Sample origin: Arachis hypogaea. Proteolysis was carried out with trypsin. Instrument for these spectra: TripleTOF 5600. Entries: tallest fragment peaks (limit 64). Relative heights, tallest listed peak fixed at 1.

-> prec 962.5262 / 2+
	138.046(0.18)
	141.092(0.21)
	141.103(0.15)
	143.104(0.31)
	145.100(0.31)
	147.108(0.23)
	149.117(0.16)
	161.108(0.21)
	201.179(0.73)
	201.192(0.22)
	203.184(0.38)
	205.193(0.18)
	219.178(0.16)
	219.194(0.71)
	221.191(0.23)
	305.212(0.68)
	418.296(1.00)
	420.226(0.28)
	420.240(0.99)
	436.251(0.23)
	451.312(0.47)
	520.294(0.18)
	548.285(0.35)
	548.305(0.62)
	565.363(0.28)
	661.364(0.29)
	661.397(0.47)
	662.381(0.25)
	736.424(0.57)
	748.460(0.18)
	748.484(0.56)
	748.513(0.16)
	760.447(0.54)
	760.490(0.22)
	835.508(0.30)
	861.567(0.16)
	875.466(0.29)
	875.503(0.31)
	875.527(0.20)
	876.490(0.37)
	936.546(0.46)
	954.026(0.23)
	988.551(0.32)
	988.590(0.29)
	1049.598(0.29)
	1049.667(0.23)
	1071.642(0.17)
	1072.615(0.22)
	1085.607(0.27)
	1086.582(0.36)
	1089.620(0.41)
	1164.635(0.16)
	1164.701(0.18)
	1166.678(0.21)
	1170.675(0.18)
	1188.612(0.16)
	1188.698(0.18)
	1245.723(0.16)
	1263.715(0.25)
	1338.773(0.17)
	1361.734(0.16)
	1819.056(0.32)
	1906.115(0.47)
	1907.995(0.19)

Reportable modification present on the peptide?
Reportable modification: yes; an iTRAQ 8-plex tag on the N-terminus and an iTRAQ 8-plex tag on K12.

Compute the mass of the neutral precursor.
Subtract 1.00728 from the m/z and multiply the result by 2: 1923.038 Da.

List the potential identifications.
[iTRAQ8plex]-DQIVDLTVGNNK[iTRAQ8plex], probability 99%

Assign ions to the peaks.
451.312 [y1], 565.363 [y2], 736.424 [y4], 835.508 [y5], 936.546 [y6], 1164.635 [y8], 1263.715 [y9], 420.240 [b1], 548.305 [b2], 760.447 [b4], 875.466 [b5], 988.551 [b6], 1089.620 [b7], 1188.698 [b8], 1245.723 [b9], 661.397 [y3-18], 662.381 [y3-17], 1170.675 [b8-18], 520.294 [a2], 954.026 [precursor-17(2+)], 305.212 [intact tag]